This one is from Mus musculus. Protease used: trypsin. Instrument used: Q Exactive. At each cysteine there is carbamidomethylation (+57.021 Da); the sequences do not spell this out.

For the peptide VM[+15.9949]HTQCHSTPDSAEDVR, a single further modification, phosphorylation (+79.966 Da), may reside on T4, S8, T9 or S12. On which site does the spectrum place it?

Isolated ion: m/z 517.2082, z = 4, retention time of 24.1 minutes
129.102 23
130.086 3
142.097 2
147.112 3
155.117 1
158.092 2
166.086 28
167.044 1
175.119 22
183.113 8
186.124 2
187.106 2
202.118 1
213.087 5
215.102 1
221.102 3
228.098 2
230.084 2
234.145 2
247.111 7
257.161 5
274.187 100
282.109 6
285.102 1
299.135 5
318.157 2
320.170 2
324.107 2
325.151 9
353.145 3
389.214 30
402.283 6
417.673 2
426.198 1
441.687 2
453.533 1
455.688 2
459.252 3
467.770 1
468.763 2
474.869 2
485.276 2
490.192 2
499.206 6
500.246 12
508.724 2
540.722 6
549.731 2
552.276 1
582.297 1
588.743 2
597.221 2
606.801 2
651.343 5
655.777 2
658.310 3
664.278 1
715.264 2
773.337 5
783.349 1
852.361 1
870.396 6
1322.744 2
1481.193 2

A fit to b9^2 at 549.731 and b11^2 at 655.777 is obtained with S12 and not with T9. Supporting ion data: b8^2 at 499.206, b9^2 at 549.731 and b11^2 at 655.777. Fit: S12, not S8. It is S12, and not T4, that fits b8^2 at 499.206, b9^2 at 549.731 and b11^2 at 655.777. VM[+15.9949]HTQCHSTPDS[+79.9663]AEDVR, modified at S12.

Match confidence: 0.95
Explained peaks: y1 175.12, y2 274.19, y3 389.21, b2 247.11, b7^2 455.69, b8^2 499.21, b9^2 549.73, b11^2 655.78, y1-NH3 158.09, y2-NH3 257.16, y4-H2O 500.25, y6-H3PO4 658.31, y7-H3PO4 773.34, y8-H3PO4 870.40, b2-CH4SO 183.11, b3-CH4SO 320.17, b8-H2O^2 490.19, b9-H2O^2 540.72, int. DV-CO 187.11, int. PD 213.09, int. DV 215.10, int. M[+15.9949]H 285.10